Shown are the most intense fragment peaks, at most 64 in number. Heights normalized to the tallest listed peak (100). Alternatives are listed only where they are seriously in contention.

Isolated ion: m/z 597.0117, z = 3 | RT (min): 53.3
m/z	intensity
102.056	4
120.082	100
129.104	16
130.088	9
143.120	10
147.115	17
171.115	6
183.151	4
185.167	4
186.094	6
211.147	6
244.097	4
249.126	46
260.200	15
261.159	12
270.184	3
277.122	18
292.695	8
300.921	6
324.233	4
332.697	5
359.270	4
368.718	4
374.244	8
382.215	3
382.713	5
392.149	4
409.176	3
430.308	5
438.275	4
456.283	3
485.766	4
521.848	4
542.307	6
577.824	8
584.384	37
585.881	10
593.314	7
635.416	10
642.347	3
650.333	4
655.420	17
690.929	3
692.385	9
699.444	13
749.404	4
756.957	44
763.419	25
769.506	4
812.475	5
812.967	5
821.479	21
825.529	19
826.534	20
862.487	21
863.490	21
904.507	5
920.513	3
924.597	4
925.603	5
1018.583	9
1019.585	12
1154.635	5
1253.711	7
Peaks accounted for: immonium E = 102.056; immonium F = 120.082; y1-H2O = 129.104; y1-NH3 = 130.088; int AV-CO = 143.120; y1 = 147.115; int AV = 171.115; int DQ = 244.097; a2 = 249.126; y2 = 260.200; b2 = 277.122; y3 = 359.270; b3 = 392.149; y4 = 430.308; y9^2 = 521.848; y10^2 = 585.881; y11^2 = 635.416; y12-NH3^2 = 690.929; y12^2 = 699.444; y13^2 = 756.957; y14-H2O^2 = 812.475; y14-NH3^2 = 812.967; y14^2 = 821.479
Peptide call: FEDQVQRPVFIAVLK
Conf.: secure, 99%
Lower-ranked matches: none
Mods: none
Elemental formula: C84H133N21O22
Share of listed intensity explained: 52%
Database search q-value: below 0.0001
Probably mixed in: LVDHQVAVVGIAPLLNK (3+, m/z 596.03): y2 = 261.159; y3 = 374.244; y5 = 584.384; b5 = 593.314; y6 = 655.420; b6 = 692.385; b7 = 763.419; y8 = 825.529; b8 = 862.487; y9 = 924.597; b10 = 1018.583

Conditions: The sample: material: bacterial cells; medium: meat simulation medium; time: exponential growth phase. Peptides were produced with trypsin as the protease. Fragment spectra were generated by HCD and measured on Q Exactive HF-X.